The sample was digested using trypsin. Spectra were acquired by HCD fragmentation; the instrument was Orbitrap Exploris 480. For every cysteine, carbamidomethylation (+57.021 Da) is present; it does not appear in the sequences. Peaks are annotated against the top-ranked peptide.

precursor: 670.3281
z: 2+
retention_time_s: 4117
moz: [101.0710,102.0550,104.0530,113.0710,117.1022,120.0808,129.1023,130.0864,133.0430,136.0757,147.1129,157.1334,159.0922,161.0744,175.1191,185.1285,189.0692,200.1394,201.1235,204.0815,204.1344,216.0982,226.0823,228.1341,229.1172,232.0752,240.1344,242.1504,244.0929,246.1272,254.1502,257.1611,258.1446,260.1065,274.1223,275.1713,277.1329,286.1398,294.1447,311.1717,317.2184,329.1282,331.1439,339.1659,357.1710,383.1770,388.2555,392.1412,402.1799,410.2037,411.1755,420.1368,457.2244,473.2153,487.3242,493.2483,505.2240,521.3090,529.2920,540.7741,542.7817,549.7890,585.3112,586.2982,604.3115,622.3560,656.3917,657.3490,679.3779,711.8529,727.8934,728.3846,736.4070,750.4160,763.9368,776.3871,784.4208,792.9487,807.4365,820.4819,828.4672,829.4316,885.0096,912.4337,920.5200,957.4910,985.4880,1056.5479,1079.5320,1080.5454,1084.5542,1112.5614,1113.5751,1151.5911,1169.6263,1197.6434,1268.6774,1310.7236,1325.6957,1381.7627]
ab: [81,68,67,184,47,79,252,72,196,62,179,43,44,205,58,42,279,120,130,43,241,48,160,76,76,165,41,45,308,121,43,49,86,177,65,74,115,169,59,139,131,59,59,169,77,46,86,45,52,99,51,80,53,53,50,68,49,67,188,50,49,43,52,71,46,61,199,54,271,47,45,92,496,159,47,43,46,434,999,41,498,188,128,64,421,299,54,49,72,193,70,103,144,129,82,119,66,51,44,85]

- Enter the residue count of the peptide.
  Number of residues: 14.

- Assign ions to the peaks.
  147.1129 = y1, 204.1344 = y2, 317.2184 = y3, 521.3090 = y5, 622.3560 = y6, 679.3779 = y7, 750.4160 = y8, 807.4365 = y9, 920.5200 = y10, 1080.5454 = y11, 540.7741 = y11²⁺, 1151.5911 = y12, 189.0692 = b2, 260.1065 = b3, 420.1368 = b4, 129.1023 = y1-H2O, 130.0864 = y1-NH3, 161.0744 = a2, 392.1412 = a4, 216.0982 = internal-GTG, 242.1504 = internal-LGA, 331.1439 = internal-CLG, 402.1799 = internal-ACLG, 104.0530 = imm(M), 120.0808 = imm(F), 133.0430 = imm(C(cam))

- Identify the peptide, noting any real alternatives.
    GMACLGAGTGFIGK (0.99)